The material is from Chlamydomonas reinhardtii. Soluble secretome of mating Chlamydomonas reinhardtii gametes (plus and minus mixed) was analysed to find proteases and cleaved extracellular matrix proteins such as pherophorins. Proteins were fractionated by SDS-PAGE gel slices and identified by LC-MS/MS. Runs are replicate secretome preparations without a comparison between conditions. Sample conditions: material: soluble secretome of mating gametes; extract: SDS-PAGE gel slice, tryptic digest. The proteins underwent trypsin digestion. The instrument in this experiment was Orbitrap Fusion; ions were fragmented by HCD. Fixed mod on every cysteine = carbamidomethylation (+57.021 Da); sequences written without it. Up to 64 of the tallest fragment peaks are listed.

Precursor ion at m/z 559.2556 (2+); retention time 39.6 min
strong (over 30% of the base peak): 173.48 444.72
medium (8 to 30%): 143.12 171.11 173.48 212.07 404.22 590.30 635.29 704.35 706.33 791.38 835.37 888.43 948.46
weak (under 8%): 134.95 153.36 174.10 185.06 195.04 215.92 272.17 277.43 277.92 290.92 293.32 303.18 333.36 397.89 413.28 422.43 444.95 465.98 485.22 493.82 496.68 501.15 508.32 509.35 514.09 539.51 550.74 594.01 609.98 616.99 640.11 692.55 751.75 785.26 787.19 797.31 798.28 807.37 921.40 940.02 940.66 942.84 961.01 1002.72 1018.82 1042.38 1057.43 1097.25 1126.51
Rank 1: DNPSNWTAGR
Certainty: 99%
Molecular formula: C46H68N16O17 | Species: Chlamydomonas reinhardtii | Measured neutral mass: 1116.497 Da
Marked peaks:
303.18: y3
404.22: y4
590.30: y5
704.35: y6
791.38: y7
888.43: y8
444.72: y8(2+)
212.07: b2-18
550.74: prec-17(2+)
485.22: int. PSNW
Another precursor seems to contribute: VALEACTQAR, charge 2, m/z 559.78; its peaks: b2 171.11, y5 635.29, y6 706.33, y7 835.37, y8 948.46